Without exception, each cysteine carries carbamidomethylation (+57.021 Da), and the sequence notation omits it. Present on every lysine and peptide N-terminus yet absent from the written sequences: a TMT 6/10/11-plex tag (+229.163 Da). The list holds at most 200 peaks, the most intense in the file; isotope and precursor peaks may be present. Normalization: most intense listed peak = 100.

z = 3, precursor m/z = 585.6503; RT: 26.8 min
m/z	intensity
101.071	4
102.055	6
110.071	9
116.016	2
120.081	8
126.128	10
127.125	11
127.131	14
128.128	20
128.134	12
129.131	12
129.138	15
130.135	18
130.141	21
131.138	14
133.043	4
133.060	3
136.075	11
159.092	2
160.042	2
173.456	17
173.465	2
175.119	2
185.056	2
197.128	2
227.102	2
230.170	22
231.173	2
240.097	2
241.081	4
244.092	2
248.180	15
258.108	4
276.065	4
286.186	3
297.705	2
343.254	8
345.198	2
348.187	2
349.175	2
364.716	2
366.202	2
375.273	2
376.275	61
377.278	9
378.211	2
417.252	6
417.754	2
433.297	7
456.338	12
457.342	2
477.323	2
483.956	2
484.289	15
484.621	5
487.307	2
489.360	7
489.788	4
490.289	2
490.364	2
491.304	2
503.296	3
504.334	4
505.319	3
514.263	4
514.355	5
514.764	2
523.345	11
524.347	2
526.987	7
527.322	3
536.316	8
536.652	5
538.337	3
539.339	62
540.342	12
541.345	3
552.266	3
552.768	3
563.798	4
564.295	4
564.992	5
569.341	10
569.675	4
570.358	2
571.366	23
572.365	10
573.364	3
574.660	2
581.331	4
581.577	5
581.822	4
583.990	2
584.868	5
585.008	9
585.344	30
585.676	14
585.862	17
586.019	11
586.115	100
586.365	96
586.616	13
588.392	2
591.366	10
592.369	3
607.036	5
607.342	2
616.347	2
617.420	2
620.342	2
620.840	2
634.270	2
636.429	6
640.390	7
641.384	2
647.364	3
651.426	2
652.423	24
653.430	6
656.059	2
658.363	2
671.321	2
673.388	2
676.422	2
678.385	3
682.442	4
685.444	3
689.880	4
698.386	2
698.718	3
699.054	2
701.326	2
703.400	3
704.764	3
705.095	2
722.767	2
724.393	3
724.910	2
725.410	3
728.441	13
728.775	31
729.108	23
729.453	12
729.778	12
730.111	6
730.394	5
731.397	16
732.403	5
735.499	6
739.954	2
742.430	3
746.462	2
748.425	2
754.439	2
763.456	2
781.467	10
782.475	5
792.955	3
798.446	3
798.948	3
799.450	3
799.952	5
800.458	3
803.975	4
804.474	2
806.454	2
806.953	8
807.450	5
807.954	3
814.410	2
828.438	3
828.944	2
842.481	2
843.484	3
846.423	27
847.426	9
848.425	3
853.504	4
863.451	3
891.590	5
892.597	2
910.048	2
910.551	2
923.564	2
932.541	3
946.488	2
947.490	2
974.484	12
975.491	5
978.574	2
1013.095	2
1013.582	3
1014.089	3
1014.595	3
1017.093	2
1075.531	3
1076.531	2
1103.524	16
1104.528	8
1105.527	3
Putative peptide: LLDCDQELYK
How sure: very strong, 99%
Modifications: only the fixed ones
Formula: C72[13C]8H129N15[15N]2O24S
Share of listed intensity explained: 39%
Backbone bonds with an ion: 9 of 9
From protein: G protein-coupled receptor kinase 3 (GRK3, P35626)
Residues: 498-507
Precursor neutral mass: 1753.929 Da
Stretches of unproven order: none
Fragment assignments: 101.071 Imm-Q, 102.055 Imm-E, 126.128 reporter, 127.125 reporter, 127.131 reporter, 128.128 reporter, 128.134 reporter, 129.131 reporter, 129.138 reporter, 130.135 reporter, 130.141 reporter, 131.138 reporter, 133.043 Imm-C(cam), 136.075 Imm-Y, 230.170 tag ion, 231.173 tag ion 13C, 343.254 b1, 376.275 y1, 377.278 y1 13C, 456.338 b2, 457.342 b2 13C, 539.339 y2, 540.342 y2 13C, 541.345 y2 13C2, 571.366 b3, 572.365 b3 13C, 573.364 b3 13C2, 652.423 y3, 653.430 y3 13C, 703.400 a4, 731.397 b4, 732.403 b4 13C, 763.456 y4-H2O, 781.467 y4, 782.475 y4 13C, 846.423 b5, 847.426 b5 13C, 848.425 b5 13C2, 946.488 a6, 947.490 a6 13C, 974.484 b6, 975.491 b6 13C, 1075.531 a7, 1076.531 a7 13C, 1103.524 b7, 1104.528 b7 13C, 1105.527 b7 13C2

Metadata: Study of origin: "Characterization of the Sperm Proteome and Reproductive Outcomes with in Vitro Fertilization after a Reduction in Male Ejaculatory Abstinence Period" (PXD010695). The biological source of the sample is Homo sapiens. Experimental condition: material: sperm from semen; clinical group: normal. Proteins were cut into peptides with trypsin. Spectra from Orbitrap Fusion, fragmentation method HCD.